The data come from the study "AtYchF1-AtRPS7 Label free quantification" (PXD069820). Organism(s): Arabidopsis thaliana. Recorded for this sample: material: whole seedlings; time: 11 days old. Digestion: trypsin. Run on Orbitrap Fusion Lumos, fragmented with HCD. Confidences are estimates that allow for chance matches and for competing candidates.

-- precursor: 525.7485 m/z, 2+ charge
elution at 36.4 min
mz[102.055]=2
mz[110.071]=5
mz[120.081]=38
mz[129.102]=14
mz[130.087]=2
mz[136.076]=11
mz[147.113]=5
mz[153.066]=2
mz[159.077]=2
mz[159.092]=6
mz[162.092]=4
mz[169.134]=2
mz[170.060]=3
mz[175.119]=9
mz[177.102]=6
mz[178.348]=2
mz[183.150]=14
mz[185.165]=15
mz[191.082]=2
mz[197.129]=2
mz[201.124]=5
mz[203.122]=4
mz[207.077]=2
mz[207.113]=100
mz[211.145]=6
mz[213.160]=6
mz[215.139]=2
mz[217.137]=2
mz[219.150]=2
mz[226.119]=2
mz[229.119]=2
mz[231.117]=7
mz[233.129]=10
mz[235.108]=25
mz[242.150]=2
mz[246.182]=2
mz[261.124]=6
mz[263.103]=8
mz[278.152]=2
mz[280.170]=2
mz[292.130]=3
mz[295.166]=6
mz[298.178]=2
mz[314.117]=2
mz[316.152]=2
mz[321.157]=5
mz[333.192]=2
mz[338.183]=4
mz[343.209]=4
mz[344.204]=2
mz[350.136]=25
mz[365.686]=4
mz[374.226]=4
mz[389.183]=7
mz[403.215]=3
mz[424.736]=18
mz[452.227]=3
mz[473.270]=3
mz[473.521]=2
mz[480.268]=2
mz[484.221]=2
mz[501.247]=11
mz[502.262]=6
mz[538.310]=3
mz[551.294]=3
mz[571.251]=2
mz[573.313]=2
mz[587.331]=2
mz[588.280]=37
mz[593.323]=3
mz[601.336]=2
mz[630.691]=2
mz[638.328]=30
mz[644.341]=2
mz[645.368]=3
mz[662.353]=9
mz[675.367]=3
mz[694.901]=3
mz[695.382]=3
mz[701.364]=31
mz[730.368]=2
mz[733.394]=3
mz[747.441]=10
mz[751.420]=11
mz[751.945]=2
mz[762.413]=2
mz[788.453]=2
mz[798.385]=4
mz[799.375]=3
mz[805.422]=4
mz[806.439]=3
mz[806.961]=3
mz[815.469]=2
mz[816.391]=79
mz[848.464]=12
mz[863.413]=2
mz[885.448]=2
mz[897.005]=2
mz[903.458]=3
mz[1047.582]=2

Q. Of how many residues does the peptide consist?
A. The peptide has 8 residues.

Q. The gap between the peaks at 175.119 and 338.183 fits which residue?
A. The difference is 163.064, which corresponds to tyrosine (Y), residue mass 163.063.

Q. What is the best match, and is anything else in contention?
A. SFDLSYYR - near certain

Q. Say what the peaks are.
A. a2 at 207.113, y6 at 816.391, imm(F) at 120.081, y4 at 588.280, y5 at 701.364, b3 at 350.136, b2 at 235.108, y3 at 501.247, imm(Y) at 136.076, y1 at 175.119, int FD at 263.103, int LS at 201.124, y2-NH3 at 321.157, y2 at 338.183, y6-H2O at 798.385, int DL at 229.119, y4-NH3 at 571.251, y3-NH3 at 484.221, int DLS at 316.152

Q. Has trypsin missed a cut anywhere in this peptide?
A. No.

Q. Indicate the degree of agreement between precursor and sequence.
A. Compared with the calculated m/z (525.7482), the error amounts to +0.6 ppm.

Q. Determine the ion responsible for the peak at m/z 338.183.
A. The signal at m/z 338.183 corresponds to y2, namely the last 2 residues (YR), charge 1+.